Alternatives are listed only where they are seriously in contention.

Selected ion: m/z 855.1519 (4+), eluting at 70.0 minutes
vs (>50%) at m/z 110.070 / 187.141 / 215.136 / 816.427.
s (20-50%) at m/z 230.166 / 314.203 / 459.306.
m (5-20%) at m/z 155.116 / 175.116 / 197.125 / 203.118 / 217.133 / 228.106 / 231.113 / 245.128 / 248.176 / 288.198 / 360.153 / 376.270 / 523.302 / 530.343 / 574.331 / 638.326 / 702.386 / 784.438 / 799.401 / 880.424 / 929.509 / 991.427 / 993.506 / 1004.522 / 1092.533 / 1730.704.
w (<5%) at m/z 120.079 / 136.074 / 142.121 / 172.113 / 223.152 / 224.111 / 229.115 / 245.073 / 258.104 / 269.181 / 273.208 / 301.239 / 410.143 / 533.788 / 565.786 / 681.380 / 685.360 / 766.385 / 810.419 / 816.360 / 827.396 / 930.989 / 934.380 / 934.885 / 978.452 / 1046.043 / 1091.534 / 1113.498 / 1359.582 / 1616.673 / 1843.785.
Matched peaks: y1 at 376.270, y2 at 523.302, y3 at 638.326, y4 at 766.385, y5 at 880.424, y6 at 993.506, y7++ at 565.786, b2 at 215.136, b3 at 314.203, y2-CH4SO at 459.306, y3-CH4SO at 574.331, y4-CH4SO at 702.386, y5-CH4SO at 816.427, y6-CH4SO at 929.509, y7-CH4SO++ at 533.788, b2-H2O at 197.125, a2 at 187.141, internal VM-CO at 203.118, internal ML-CO at 217.133, internal LD at 229.115, internal VM at 231.113, internal DE at 245.073, internal ML at 245.128, internal EQ at 258.104, internal MLD at 360.153, Imm-H at 110.070, whole tag at 230.166
First choice: TLVMLDEQGEQLDRVEEGMNHINQDM[Oxidation]K[TMT6plex]
Match probability: 0.90
Mods: oxidation on M26 and a TMT 6/10/11-plex tag on K27 | Chemical formula: C138[13C]4H234N39[15N]O51S3 | Backbone bonds with an ion: 9 of 26 | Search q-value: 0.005 | Organism: Mus musculus | Order not fixed by the main ion series: T1-L2, M4-N20

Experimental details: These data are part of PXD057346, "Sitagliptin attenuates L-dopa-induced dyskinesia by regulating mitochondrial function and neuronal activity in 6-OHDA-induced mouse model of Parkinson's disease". Sampled organism(s): Mus musculus. Recorded for this sample: run type: fraction series; material: striatum; mixed conditions: vehicle + L-dopa and sitagliptin + L-dopa; fraction: fraction 03. The digestion used trypsin. Instrument and fragmentation method: Orbitrap Exploris 240, HCD.